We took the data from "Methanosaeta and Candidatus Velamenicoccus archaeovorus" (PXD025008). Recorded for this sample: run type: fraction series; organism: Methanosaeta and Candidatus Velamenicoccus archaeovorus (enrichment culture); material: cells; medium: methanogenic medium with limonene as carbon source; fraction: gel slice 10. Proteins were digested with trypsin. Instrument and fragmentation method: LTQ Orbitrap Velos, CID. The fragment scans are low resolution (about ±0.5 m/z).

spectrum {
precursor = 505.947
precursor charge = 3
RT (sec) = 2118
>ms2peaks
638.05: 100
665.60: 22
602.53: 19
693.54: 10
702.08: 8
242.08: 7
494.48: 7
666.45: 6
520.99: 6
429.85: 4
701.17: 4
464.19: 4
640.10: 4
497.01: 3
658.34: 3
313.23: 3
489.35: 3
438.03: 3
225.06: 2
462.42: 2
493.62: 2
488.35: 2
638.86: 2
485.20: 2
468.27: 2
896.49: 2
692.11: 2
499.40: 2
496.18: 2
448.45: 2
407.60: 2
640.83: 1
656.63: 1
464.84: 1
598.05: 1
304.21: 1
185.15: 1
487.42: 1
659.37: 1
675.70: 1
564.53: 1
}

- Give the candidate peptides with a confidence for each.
  1. LQAYLLRPGAEER, probability 0.99

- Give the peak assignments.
  225.06 [b2-NH3] | 242.08 [b2] | 313.23 [b3] | 429.85 [b7 2+] | 464.19 [y8 2+] | 520.99 [y9 2+] | 602.53 [y10 2+] | 638.05 [y11 2+] | 658.34 [y6] | 659.37 [y6 13C] | 702.08 [y12 2+]